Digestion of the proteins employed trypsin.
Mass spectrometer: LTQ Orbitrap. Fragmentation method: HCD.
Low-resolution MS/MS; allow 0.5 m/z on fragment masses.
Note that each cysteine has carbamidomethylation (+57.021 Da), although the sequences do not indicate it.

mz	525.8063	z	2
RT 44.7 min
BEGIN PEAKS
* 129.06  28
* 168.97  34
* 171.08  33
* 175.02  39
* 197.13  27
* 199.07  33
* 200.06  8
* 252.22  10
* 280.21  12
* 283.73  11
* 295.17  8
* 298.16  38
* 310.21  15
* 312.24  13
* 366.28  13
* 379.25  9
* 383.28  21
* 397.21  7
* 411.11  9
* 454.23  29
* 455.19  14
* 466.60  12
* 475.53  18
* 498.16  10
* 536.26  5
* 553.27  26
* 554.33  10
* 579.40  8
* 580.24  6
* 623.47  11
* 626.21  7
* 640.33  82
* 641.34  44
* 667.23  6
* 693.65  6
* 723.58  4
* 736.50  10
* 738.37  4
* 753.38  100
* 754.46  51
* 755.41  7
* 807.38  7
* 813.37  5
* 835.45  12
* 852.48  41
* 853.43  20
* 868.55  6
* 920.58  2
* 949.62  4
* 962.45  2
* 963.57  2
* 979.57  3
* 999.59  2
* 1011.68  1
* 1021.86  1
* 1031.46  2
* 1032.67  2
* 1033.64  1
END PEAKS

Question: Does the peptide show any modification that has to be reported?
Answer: No, none to report.

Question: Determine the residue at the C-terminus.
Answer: R (arginine).

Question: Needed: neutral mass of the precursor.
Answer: 1049.598 Da, found by subtracting 1.00728 from the m/z and multiplying the difference by 2.

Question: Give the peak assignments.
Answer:
m/z 171.08: a(2)
m/z 175.02: y(1)
m/z 199.07: b(2)
m/z 280.21: b(3)-H2O
m/z 295.17: y(2)-NH3
m/z 298.16: b(3)
m/z 312.24: y(2)
m/z 383.28: y(3) or a(4)
m/z 411.11: b(4)
m/z 454.23: y(4)
m/z 475.53: y(9)^2
m/z 498.16: b(5)
m/z 536.26: y(5)-NH3
m/z 553.27: y(5)
m/z 554.33: y(5) iso1
m/z 579.40: b(6)-H2O
m/z 640.33: y(6)
m/z 641.34: y(6) iso1
m/z 753.38: y(7)
m/z 754.46: y(7) iso1
m/z 835.45: y(8)-NH3
m/z 852.48: y(8)
m/z 853.43: y(8) iso1
m/z 949.62: y(9)

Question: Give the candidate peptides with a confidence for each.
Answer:
1) TPVLSVAAHR, firm, 99%

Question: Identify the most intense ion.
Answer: The signal at m/z 753.38 corresponds to y(7), namely the last 7 residues (LSVAAHR), charge 1+.

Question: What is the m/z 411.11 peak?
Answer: For m/z 411.11, the assignment is b(4): the first 4 residues (TPVL), charge 1+.

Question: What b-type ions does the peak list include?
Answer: b2, b3, b4 and b5.